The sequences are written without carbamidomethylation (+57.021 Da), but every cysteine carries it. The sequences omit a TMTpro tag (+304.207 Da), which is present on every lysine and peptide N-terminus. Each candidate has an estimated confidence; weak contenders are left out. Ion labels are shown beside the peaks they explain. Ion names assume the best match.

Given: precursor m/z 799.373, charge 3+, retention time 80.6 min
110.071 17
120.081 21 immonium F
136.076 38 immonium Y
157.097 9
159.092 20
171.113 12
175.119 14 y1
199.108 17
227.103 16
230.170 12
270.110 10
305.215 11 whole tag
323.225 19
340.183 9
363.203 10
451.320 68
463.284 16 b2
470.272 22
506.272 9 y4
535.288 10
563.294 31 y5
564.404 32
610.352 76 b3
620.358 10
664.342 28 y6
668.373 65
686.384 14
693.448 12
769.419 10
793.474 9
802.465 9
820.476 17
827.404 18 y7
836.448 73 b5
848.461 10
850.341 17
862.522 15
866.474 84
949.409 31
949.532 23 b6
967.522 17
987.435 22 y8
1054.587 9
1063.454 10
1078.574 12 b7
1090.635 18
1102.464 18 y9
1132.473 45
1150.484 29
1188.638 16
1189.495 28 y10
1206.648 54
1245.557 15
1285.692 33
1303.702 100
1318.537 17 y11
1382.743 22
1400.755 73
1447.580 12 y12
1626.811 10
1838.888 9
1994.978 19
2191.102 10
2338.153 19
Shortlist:
1. SAFPELEESDCYTGPFSR | 0.99
Formula: C99[13C]7H155N23[15N]2O36S
Explained intensity: 30%
Backbone bonds with an ion: 13 of 17
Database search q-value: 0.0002
Order taken from the database: S1-A2, P4-E5, P15-S17

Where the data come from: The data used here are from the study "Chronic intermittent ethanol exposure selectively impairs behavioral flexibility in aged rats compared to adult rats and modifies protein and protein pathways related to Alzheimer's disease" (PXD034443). Sample: Rattus norvegicus. The sample: material: hippocampus; time: young adult (8 weeks old at start); tmt mix: ethanol gavage and water gavage rats; fraction: 16. Proteolytic enzyme: trypsin. The spectra were recorded on Q Exactive HF.